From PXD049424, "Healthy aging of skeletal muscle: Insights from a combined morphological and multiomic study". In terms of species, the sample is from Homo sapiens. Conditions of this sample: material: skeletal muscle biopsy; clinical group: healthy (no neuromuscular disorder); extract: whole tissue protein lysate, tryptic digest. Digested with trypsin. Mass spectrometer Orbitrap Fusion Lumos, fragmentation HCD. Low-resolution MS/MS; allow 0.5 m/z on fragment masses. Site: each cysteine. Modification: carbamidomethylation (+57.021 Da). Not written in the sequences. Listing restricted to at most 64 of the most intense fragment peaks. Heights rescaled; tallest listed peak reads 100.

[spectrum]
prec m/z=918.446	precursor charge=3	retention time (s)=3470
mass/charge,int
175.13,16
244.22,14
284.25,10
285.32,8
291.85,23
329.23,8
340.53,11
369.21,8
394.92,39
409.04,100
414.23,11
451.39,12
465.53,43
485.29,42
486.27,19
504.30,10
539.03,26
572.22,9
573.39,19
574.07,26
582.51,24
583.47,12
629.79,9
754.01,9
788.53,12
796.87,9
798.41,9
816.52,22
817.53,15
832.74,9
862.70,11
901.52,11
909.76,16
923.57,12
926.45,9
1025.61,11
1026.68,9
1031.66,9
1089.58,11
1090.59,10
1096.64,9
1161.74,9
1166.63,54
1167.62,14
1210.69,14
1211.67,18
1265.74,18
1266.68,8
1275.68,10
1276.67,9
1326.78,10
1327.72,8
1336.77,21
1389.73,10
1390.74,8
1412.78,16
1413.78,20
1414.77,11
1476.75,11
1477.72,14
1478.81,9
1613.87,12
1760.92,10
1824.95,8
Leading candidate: RQEAPPHIFSISDNAYQFM(ox)LTDR as its M+1 isotope, probability 85%; another sequence or form, probability 15%
Modified residues: oxidation on M19 | Chemical formula: C121H182N34O38S | Calculated mass: 2751.3075 Da | Backbone bonds with an ion: 15 of 22 | Observed mass: 2752.316 Da (M+1 peak)
Peak assignments: 175.13: y1; 504.30: y4; 798.41: y6; 926.45: y7; 1089.58: y8; 1389.73: y11; 1476.75: y12; 414.23: b3; 485.29: b4; 291.85: b5²⁺; 340.53: b6²⁺; 816.52: b7; 409.04: b7²⁺; 465.53: b8²⁺; 539.03: b9²⁺; 796.87: b14²⁺; 832.74: b15²⁺; 901.52: a8; 582.51: b10²⁺ or b5; 817.53: b7 iso1; 1390.74: y11 iso1